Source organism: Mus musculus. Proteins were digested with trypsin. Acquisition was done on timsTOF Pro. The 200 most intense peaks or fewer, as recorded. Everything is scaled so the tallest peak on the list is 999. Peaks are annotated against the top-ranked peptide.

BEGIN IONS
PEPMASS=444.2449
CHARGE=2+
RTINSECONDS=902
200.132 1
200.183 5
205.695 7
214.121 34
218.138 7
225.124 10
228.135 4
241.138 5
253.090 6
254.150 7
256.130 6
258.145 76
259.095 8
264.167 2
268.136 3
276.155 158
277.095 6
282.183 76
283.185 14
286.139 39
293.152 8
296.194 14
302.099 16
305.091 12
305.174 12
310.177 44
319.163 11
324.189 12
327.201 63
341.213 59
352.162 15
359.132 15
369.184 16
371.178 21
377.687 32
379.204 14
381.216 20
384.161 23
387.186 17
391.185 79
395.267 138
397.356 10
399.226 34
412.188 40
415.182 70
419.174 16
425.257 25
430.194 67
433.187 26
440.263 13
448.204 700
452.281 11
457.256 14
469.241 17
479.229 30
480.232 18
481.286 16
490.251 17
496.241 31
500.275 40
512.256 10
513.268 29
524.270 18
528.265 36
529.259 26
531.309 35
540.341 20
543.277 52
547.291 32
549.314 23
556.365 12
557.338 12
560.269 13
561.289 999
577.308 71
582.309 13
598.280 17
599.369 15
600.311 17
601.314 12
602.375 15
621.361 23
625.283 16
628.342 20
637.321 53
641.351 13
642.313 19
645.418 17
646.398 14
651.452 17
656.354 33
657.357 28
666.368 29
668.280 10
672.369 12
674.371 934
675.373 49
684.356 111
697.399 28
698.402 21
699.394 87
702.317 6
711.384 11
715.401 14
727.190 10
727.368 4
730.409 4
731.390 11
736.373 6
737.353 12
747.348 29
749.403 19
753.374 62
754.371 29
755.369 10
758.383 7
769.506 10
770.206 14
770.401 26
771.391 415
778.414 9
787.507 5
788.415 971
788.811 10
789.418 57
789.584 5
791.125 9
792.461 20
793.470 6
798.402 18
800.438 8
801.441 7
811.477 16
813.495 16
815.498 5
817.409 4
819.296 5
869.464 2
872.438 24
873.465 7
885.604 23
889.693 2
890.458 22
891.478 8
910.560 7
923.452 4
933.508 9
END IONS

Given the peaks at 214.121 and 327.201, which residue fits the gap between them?
The gap comes to 113.080. The residue that fits is leucine or isoleucine (L/I), residue mass 113.084.

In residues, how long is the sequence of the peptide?
Number of residues: 8.

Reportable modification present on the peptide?
No, nothing to report.

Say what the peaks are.
276.155 [y2] | 391.185 [y3] | 448.204 [y4] | 561.289 [y5] | 674.371 [y6] | 788.415 [y7] | 214.121 [b2] | 327.201 [b3] | 258.145 [y2-H2O] | 430.194 [y4-H2O] | 543.277 [y5-H2O] | 656.354 [y6-H2O] | 770.401 [y7-H2O] | 771.391 [y7-NH3] | 310.177 [b3-NH3] | 228.135 [internal NL] | 286.139 [internal LGD] | 302.099 [internal GDE] | 399.226 [internal LLGD] | 415.182 [internal LGDE] | 657.357 [y6-H2O isotope] | 675.373 [y6 isotope] | 789.418 [y7 isotope]

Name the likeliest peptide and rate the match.
VNLLGDEK (confident)

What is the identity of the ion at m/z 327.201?
m/z 327.201 corresponds to b3, i.e. the first 3 residues (VNL), charge 1+.

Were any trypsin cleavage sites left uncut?
No missed sites.